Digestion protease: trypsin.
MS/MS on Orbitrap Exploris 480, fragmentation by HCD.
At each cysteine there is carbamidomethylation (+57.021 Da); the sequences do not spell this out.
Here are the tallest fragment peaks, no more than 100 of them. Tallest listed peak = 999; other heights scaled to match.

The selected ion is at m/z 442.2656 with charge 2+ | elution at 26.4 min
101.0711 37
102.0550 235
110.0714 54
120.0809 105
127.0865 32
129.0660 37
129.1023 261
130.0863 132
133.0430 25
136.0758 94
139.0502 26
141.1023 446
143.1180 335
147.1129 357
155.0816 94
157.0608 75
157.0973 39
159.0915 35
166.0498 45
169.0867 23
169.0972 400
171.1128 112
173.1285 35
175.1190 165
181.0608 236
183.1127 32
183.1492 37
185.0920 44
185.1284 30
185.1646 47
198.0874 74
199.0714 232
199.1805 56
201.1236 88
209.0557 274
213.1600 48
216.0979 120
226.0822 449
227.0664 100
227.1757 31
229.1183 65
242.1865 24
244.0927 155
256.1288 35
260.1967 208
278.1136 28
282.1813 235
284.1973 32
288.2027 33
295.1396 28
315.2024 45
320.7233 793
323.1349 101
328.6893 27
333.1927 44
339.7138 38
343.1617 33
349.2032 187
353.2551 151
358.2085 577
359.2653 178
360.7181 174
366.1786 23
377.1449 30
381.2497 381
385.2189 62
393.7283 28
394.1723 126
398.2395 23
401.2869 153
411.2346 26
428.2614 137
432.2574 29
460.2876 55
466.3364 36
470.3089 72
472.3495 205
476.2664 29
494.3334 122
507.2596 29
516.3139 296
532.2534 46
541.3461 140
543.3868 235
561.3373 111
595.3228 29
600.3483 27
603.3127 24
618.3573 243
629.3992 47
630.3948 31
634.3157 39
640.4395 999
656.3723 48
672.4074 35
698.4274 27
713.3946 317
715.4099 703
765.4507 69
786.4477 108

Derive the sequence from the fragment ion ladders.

Precursor m/z 442.2656, charge 2+, neutral mass 882.517 Da.

Start at 19.018 (water plus a proton) and follow the y series from the C-terminus:
y1 147.1129: +128.0951 = K
y2 260.1967: +113.0838 = L/I
y3 359.2653: +99.0686 = V
y4 472.3495: +113.0842 = L/I
y5 543.3868: +71.0373 = A
y6 640.4395: +97.0527 = P
From the final y ion to the full peptide (MH+): 243.08 = tentatively D + Q, or E + N, or G + W, order unknown

The steps fix <243.08>PALVLK, where a mass stands for residues that they leave open. L stands for leucine or isoleucine, which have the same mass.

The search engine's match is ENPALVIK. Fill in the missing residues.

EN accounts for the 243.08 gap (calc. 243.086).
Calculated mass 882.517 Da; observed 882.517 Da.

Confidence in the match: 99%
Matched peaks: {"y1": 147.1129, "y2": 260.1967, "y3": 359.2653, "y4": 472.3495, "y5": 543.3868, "y6": 640.4395, "y6++": 320.7233, "b2": 244.0927, "y1-H2O": 129.1023, "y1-NH3": 130.0863, "y2-H2O": 242.1865, "b2-H2O": 226.0822, "b2-NH3": 227.0664, "b3-H2O": 323.1349, "b4-H2O": 394.1723, "b5-H2O": 507.2596, "a1": 102.0550, "a2": 216.0979, "internal-PAL": 282.1813, "internal-ALV": 284.1973, "internal-PALV": 381.2497, "internal-PALVI": 494.3334}